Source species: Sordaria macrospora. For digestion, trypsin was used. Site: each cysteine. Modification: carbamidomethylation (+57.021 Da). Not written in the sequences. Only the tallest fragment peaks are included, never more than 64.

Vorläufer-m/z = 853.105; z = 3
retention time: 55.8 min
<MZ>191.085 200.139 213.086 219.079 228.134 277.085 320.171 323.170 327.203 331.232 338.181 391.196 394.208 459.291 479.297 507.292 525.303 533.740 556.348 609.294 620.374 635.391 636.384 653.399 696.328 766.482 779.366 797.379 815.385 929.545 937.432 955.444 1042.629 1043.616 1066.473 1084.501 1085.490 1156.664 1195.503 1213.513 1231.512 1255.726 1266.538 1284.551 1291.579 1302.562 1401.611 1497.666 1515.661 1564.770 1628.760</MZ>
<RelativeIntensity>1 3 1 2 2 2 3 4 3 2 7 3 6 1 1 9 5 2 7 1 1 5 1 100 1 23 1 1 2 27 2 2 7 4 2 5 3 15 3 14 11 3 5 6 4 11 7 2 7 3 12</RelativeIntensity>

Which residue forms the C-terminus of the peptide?
K, that is, lysine.

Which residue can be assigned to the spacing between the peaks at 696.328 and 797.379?
Measured gap 101.051 versus residue mass 101.048: a match to threonine (T).

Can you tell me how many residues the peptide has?
24 amino acid residues.

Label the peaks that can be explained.
y3 +ALK at 331.23, y4 +Q at 459.29, y5 +P at 556.35, y6 +P at 653.40, y6++ at 327.20, y7 +L at 766.48, y8 +Y at 929.55, y9 +L at 1042.63, y10 +N at 1156.66, y11 +V at 1255.73, b3 +LSH at 338.18, b6 +PSS at 609.29, b7 +S at 696.33, b8 +T at 797.38, b10 +GT at 955.44, b11 +E at 1084.50, b12 +M[Oxidation] at 1231.51, b13 +A at 1302.56, b14 +V at 1401.61, b15 +N at 1515.66, b16 +L at 1628.76, y6-NH3 at 636.38, b3-H2O at 320.17, b8-H2O at 779.37, b10-H2O at 937.43, b11-H2O at 1066.47, b11-H2O++ at 533.74, b12-H2O at 1213.51, b13-H2O at 1284.55, b15-H2O at 1497.67, internal-M[Oxidation]A-CO at 191.09, internal-NL-CO at 200.14, internal-M[Oxidation]A at 219.08, internal-NL at 228.13, internal-EM[Oxidation] at 277.09, internal-PPQ at 323.17, internal-NLY at 391.20, internal-PPQA at 394.21, internal-PPQAL at 507.29

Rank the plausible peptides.
1. LSHPSSSTGTEM[Oxidation]AVNLYLPPQALK (99%)

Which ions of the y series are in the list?
y3, y4, y5, y6, y7, y8, y9, y10 and y11.

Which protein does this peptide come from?
S-formylglutathione hydrolase (SMACR_02251, A0A8S8ZJR2), residues 118 to 141.